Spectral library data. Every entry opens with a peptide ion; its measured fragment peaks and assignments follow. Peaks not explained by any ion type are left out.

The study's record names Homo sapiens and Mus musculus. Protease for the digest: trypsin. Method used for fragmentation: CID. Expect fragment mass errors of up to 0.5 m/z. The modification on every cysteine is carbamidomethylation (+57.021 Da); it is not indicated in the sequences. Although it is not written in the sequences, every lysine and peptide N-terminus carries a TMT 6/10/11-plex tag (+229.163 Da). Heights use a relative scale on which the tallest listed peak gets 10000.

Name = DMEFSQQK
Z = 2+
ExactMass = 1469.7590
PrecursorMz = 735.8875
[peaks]
(345.13 4753) <b1> | (376.23 3787) <y1> | (448.19 1020) <a2> | (476.17 2162) <b2>
(504.25 2688) <y2> | (577.25 1437) <a3> | (605.26 8433) <b3> | (632.28 1703) <y3>
(719.46 6006) <y4> | (727.28 10000) <p-H2O^2> | (752.34 2800) <b4> | (839.39 2112) <b5>
(866.71 8789) <y5> | (949.45 931) <b6-H2O> | (967.42 2051) <b6> | (995.51 3281) <y6>
(1095.41 3408) <b7> | (1096.42 1116) <b7+i> | (1126.50 5229) <y7>
//
Estimated probability: 0.99

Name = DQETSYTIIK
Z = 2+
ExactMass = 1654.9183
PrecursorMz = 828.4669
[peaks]
(345.16 3625) <b1> | (376.15 8906) <y1> | (473.18 1891) <b2> | (489.31 7661) <y2>
(574.29 1960) <a3> | (602.53 8667) <y3> | (703.39 6016) <y4 or b4> | (790.16 1597) <b5>
(819.25 5034) <p-H2O^2> | (866.55 3457) <y5> | (953.47 6699) <y6> | (954.46 2413) <y6+i>
(1036.53 2009) <y7-H2O or b7-H2O> | (1054.50 10000) <y7> | (1149.43 2747) <b8-H2O> | (1150.28 1345) <b8-H2O+i>
(1165.54 1306) <y8-H2O> | (1167.52 4995) <b8> | (1168.52 1570) <b8+i> | (1183.57 2340) <y8>
(1280.49 8213) <b9> | (1281.63 3147) <b9+i> | (1311.46 3086) <y9> | (1312.60 1062) <y9+i>
//
Estimated probability: 0.99

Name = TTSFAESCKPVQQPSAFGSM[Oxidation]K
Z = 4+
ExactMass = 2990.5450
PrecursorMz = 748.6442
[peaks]
(376.31 3119) <y1> | (523.32 2374) <y2> | (535.41 3656) <y8^2> | (667.42 6049) <y4>
(735.82 10000) <b9^2> | (814.45 1766) <y5> | (834.06 2924) <b11^2> | (897.84 1957) <b12^2>
(962.06 8304) <b13^2> | (1089.53 3846) <b16^2> | (1163.15 3341) <b17^2>
//
Estimated probability: 0.99